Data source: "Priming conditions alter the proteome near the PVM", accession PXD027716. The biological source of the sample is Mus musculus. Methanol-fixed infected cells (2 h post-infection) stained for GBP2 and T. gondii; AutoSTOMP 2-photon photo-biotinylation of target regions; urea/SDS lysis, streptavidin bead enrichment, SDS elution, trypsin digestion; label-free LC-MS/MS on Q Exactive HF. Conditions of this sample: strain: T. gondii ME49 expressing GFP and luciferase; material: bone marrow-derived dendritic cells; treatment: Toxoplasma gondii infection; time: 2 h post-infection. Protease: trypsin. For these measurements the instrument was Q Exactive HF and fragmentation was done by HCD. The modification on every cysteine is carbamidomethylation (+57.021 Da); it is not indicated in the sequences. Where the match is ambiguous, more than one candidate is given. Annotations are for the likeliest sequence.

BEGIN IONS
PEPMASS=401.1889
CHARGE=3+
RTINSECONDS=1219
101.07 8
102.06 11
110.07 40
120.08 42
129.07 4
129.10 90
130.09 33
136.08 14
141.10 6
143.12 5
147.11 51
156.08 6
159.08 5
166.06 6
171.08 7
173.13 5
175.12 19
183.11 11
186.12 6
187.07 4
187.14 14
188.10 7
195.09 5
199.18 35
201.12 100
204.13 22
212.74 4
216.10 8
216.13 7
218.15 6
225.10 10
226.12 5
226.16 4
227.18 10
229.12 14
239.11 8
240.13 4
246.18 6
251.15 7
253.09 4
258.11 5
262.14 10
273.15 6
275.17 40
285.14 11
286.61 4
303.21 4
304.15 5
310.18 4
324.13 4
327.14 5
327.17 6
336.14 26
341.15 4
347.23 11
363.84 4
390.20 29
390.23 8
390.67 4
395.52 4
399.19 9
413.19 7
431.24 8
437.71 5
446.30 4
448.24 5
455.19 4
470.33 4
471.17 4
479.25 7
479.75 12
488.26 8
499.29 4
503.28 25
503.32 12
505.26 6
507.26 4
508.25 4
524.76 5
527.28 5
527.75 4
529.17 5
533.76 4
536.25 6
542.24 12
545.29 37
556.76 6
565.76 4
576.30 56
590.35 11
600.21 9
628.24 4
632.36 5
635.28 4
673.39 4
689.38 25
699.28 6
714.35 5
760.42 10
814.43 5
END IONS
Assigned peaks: 147.11 y1 +K | 204.13 y2 +G | 275.17 y3 +A | 390.20 y4 +D | 503.28 y5 +L | 508.25 y9(2+) | 565.76 y10(2+) +N(+0.98) | 187.07 b2 +AN(+0.98) | 324.13 b3 +H | 471.17 b4 +M(+15.99) | 600.21 b5 +E | 699.28 b6 +V | 129.10 y1-H2O | 130.09 y1-NH3 | 186.12 y2-H2O | 814.43 y8-CH4SO | 533.76 y10-CH4SO(2+) | 556.76 y10-H2O(2+) | 635.28 b6-CH4SO | 455.19 b8-H2O(2+) | 159.08 a2 | 395.52 parent-NH3(3+) | 529.17 internal-N(+0.98)HM(+15.99)E | 102.06 imm(E) | 110.07 imm(H)
Peptide matches:
#1 AN(+0.98)HM(+15.99)EVLDAGK [0.98]
Elemental formula: C49H80N14O19S
Precursor mass error: +0.3 ppm
Share of listed intensity explained: 35%
Bonds covered: 10 of 10
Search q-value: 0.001
Protein match: Purine nucleoside phosphorylase (Pnp, P23492)
Neutral mass: 1200.545 Da
Residues whose order the peaks leave open: none